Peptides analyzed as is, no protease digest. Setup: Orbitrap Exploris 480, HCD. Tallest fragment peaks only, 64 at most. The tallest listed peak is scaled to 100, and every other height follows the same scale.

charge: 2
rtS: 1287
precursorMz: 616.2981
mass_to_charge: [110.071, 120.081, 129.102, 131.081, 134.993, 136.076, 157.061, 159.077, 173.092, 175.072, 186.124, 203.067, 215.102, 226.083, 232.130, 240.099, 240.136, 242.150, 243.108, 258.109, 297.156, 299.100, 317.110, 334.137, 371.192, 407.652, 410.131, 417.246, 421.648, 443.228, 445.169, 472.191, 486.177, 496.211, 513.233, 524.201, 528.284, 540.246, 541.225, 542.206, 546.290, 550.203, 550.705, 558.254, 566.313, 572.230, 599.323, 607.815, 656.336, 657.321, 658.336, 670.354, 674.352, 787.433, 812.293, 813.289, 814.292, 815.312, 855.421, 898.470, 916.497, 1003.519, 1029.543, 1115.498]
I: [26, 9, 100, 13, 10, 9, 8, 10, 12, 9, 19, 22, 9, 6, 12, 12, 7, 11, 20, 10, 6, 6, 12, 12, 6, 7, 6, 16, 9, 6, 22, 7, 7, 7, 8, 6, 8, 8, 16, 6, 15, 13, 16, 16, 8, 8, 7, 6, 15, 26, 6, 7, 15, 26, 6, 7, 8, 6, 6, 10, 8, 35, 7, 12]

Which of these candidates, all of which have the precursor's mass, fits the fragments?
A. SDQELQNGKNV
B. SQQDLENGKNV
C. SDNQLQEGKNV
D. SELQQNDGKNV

Select C (SDNQLQEGKNV). Matched fragment ions of the b and y series: 4 for A, 2 for B, 10 for C and 2 for D.

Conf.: 99%
Assigned peaks: 657.321 = y6-NH3; 787.433 = y7; 445.169 = b4; 203.067 = b2; 558.254 = b5; 417.246 = y4; 541.225 = b5-NH3; 546.290 = y5; 674.352 = y6; 656.336 = y6-H2O; 317.110 = b3; 232.130 = y2; 898.470 = y8-NH3; 215.102 = y2-NH3; 175.072 = a2; 528.284 = y5-H2O; 540.246 = b5-H2O; 1029.543 = y9; 299.100 = b3-H2O; 371.192 = int(LQE); 443.228 = int(QEGK)